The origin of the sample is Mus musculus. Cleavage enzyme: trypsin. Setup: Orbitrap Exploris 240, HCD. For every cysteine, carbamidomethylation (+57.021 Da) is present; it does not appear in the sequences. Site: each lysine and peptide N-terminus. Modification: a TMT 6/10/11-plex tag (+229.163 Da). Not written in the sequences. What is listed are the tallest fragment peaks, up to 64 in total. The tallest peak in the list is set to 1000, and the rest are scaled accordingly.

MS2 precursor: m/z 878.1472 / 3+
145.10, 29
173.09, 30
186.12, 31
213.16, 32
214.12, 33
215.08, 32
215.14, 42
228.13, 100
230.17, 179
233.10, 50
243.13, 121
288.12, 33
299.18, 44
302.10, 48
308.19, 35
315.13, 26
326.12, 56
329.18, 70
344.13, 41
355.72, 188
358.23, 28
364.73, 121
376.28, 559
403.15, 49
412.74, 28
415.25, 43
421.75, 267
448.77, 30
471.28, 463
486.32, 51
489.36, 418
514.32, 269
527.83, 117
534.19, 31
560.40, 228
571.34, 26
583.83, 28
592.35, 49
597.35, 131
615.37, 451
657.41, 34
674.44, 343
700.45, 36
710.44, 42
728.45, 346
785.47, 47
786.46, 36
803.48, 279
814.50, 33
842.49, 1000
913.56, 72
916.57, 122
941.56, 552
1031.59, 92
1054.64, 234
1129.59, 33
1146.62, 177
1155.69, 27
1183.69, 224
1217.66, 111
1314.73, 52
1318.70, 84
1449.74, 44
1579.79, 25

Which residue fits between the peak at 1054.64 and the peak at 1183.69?
The residue mass of glutamate (E) is 129.04, which matches the gap of 129.05.

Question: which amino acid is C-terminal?
K, lysine.

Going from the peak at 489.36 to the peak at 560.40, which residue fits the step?
Observed difference: 71.04. Matching residue: alanine (A). Residue mass: 71.04.

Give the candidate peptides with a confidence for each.
GAGVTLNVLEMTADDLENALK
ID confidence: confident

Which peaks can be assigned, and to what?
m/z 376.28: y1
m/z 489.36: y2
m/z 560.40: y3
m/z 674.44: y4
m/z 803.48: y5
m/z 916.57: y6
m/z 1031.59: y7
m/z 1146.62: y8
m/z 1217.66: y9
m/z 1318.70: y10
m/z 1449.74: y11
m/z 358.23: b2
m/z 415.25: b3
m/z 514.32: b4
m/z 615.37: b5
m/z 728.45: b6
m/z 842.49: b7
m/z 941.56: b8
m/z 1054.64: b9
m/z 1183.69: b10
m/z 1314.73: b11
m/z 657.41: y4-NH3
m/z 785.47: y5-H2O
m/z 786.46: y5-NH3
m/z 1129.59: y8-NH3
m/z 597.35: b5-H2O
m/z 710.44: b6-H2O
m/z 486.32: a4
m/z 700.45: a6
m/z 913.56: a8
m/z 1155.69: a10
m/z 145.10: TA-CO internal
m/z 173.09: TA internal
m/z 186.12: NV-CO internal
m/z 213.16: VL internal
m/z 214.12: NV internal
m/z 215.08: MT-H2O internal
m/z 215.14: TL internal
m/z 228.13: LN internal
m/z 233.10: MT internal
m/z 243.13: LE internal
m/z 288.12: TAD internal
m/z 302.10: ADD internal
m/z 315.13: ENA internal
m/z 329.18: TLN internal
m/z 403.15: TADD internal
m/z 230.17: whole tag